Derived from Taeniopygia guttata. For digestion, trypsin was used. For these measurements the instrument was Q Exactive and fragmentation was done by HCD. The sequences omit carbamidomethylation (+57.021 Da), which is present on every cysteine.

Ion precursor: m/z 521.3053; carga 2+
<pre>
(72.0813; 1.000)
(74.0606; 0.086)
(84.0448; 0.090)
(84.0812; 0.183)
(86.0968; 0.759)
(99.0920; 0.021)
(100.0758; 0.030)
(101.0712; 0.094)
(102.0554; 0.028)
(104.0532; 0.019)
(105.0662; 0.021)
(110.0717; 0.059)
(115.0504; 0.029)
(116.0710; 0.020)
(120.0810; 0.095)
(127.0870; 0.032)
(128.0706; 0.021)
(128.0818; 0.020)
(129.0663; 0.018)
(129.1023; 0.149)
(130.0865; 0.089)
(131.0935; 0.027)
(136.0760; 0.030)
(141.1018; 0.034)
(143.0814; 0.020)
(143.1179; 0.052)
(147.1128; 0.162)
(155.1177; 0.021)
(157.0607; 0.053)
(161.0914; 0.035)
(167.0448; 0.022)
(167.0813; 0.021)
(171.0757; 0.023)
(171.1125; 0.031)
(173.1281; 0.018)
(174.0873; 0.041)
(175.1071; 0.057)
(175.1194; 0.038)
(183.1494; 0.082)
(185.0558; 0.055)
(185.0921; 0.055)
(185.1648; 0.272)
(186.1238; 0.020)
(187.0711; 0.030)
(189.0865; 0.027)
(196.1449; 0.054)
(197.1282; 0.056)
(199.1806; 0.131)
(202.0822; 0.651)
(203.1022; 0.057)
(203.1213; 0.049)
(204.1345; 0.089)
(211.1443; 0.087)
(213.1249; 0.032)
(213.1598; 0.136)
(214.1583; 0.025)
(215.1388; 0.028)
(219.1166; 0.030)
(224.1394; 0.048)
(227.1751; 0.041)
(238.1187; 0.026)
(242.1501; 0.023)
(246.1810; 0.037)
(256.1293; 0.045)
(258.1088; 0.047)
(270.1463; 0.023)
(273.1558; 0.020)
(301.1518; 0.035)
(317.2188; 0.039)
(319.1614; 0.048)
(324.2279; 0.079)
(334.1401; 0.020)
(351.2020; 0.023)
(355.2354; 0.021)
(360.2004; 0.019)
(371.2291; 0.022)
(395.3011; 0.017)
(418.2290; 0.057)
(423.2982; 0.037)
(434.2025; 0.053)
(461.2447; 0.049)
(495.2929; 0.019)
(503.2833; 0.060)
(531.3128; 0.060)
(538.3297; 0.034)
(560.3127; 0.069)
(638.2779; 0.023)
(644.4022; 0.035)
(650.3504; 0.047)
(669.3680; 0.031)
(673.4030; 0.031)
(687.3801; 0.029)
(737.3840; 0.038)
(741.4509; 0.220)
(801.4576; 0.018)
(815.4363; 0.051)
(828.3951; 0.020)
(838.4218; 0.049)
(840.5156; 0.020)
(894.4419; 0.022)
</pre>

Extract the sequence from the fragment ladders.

The 2+ precursor ion, m/z 521.3053, has neutral mass 1040.596 Da.

y series from the C-terminal end, starting value H2O + H+ (19.018):
y1 147.1128: +128.0950 = K
y2 204.1345: +57.0217 = G
y3 319.1614: +115.0269 = D
y4 418.2290: +99.0676 = V
y5 531.3128: +113.0838 = L/I
y6 644.4022: +113.0894 = L/I
y7 741.4509: +97.0487 = P
y8 840.5156: +99.0647 = V
Step from the final y ion to the whole peptide (MH+): 201.09 = a gap that may be N + S (this step gives no order)

b series | from N-terminus | start H+ (1.007):
b2 202.0822: +201.0749 = a gap that may be N + S (this step gives no order)
b3 301.1518: +99.0696 = V

From these steps alone: <201.0749>VPLLVDGK. I and L are not distinguished.

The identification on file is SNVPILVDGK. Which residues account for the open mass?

The gap of 201.0749 is SN, calculated 201.075.
Calculated mass 1040.587 Da; observed 1040.596 Da.

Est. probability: 0.90
Peak assignments:
* 72.0813 = immonium V
* 86.0968 = immonium L/I
* 202.0822 = b(2)
* 185.1648 = int. LV-CO
* 741.4509 = y(7)
* 84.0812 = immonium K-NH3
* 147.1128 = y(1)
* 129.1023 = y(1)-H2O
* 213.1598 = int. LV
* 199.1806 = int. IL-CO
* 204.1345 = y(2)
* 130.0865 = y(1)-NH3
* 211.1443 = int. PI
* 183.1494 = int. PI-CO
* 324.2279 = int. PIL
* 531.3128 = y(5)
* 418.2290 = y(4)
* 197.1282 = int. VP
* 185.0558 = b(2)-NH3
* 319.1614 = y(3)
* 174.0873 = a(2)
* 227.1751 = int. IL
* 423.2982 = int. VPIL
* 644.4022 = y(6)
* 301.1518 = b(3)
* 371.2291 = y(7)++
* 840.5156 = y(8)
* 186.1238 = y(2)-H2O
* 273.1558 = a(3)